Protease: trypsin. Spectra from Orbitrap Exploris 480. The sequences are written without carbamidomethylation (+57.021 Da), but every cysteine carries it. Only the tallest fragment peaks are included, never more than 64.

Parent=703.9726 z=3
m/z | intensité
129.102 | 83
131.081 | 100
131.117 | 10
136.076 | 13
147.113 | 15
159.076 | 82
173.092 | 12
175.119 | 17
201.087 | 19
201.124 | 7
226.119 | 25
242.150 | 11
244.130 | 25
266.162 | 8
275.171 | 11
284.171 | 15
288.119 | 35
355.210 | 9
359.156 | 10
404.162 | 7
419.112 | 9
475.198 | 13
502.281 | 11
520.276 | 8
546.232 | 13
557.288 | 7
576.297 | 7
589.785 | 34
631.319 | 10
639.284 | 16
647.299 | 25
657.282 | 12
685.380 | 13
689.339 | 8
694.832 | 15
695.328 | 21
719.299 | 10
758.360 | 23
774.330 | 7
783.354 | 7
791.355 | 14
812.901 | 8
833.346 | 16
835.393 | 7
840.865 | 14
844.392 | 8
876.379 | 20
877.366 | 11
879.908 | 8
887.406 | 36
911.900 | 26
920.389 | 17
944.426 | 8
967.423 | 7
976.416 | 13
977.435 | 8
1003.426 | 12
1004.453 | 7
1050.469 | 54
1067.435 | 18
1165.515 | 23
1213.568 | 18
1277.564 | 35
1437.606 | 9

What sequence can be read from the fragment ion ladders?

The precursor's neutral mass is 2108.896 Da, given m/z 703.9726 and charge 3+.

y ladder from the C-terminus, baseline water + proton = 19.018:
y1 147.113: +128.095 = K
y2 284.171: +137.058 = H
y3 355.210: +71.039 = A
y4 502.281: +147.071 = F
y5 631.319: +129.038 = E
y6 791.355: +160.036 = C(+57.02)
y7 920.389: +129.034 = E
y8 1067.435: +147.046 = M(+15.99)
y10 1277.564: +210.129 = possibly L/I + P
y11 1437.606: +160.042 = C(+57.02)
Whole peptide (MH+) minus the last y ion: 672.30 = an unresolved gap

b ions, from the N-terminus, starting at a proton (1.007):
b2 159.076: +158.069 = possibly A + S, or G + T
b3 288.119: +129.043 = E
b4 359.156: +71.037 = A
b 833.346: +474.190 = an unresolved gap

Across the two ladders, b 359.156 to the complement of y 1437.606: 314.15 = possibly Q + W

Reading, N- to C-terminus: [gap 158.069]EA[gap 314.15]C[gap 210.129]M[Oxidation]ECEFAHK (unresolved stretches are given as masses).

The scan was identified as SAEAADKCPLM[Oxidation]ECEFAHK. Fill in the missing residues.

The gap of 158.069 is SA, calculated 158.069.
The gap of 314.15 is ADK, calculated 314.159.
The gap of 210.129 is PL, calculated 210.137.
Peptide mass: 2108.897 Da (calculated).

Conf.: firm
Ions assigned:
| m/z | ion |
|---|---|
| 129.102 | y1-H2O |
| 131.081 | a2 |
| 147.113 | y1 |
| 159.076 | b2 |
| 173.092 | int(AE-CO) |
| 201.087 | int(AE) |
| 244.130 | int(DK) |
| 266.162 | y2-H2O |
| 284.171 | y2 |
| 288.119 | b3 |
| 355.210 | y3 |
| 359.156 | b4 |
| 404.162 | int(DKC) |
| 475.198 | int(ADKC) |
| 502.281 | y4 |
| 631.319 | y5 |
| 639.284 | y10 2+ |
| 719.299 | y11 2+ |
| 774.330 | y6-NH3 |
| 783.354 | y12 2+ |
| 791.355 | y6 |
| 833.346 | b8 |
| 840.865 | y13 2+ |
| 876.379 | y14 2+ |
| 911.900 | y15 2+ |
| 920.389 | y7 |
| 944.426 | y16-CH4SO 2+ |
| 967.423 | y16-H2O 2+ |
| 976.416 | y16 2+ |
| 1003.426 | y17-NH3 2+ |
| 1067.435 | y8 |
| 1213.568 | y10-CH4SO |
| 1277.564 | y10 |
| 1437.606 | y11 |